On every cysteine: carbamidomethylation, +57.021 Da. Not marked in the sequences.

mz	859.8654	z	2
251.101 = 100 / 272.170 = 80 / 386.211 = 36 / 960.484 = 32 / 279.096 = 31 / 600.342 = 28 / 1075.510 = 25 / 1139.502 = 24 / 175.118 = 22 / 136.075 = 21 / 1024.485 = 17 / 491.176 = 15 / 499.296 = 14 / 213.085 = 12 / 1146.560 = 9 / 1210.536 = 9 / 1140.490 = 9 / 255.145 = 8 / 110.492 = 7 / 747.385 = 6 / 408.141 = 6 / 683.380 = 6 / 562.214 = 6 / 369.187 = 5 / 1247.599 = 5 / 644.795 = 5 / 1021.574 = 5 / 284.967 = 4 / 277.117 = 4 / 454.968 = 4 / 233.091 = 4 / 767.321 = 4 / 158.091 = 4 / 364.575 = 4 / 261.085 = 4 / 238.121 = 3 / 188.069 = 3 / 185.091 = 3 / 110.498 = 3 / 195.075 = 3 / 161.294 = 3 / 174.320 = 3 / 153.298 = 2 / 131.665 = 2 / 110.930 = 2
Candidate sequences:
- DYETADGGYM[+15.9949]TLNPR, 99%
Modifications: oxidation on M10; Bond coverage: 11 of 14; Neutral mass: 1717.716 Da; Order not shown by the fragments: D1-Y2, G7-Y9
Peak annotations: 136.075 = immonium Y, 158.091 = y1-NH3, 175.118 = y1, 251.101 = a2, 255.145 = y2-NH3, 261.085 = b2-H2O, 272.170 = y2, 279.096 = b2, 369.187 = y3-NH3, 386.211 = y3, 408.141 = b3, 491.176 = b4-H2O, 499.296 = y4, 562.214 = b5-H2O, 600.342 = y5, 683.380 = y6-CH4SO, 747.385 = y6, 960.484 = y9-CH4SO, 1024.485 = y9, 1075.510 = y10-CH4SO, 1139.502 = y10, 1210.536 = y11, 1247.599 = y12-CH4SO

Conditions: Source organism: Homo sapiens. The experiment used HCD for fragmentation.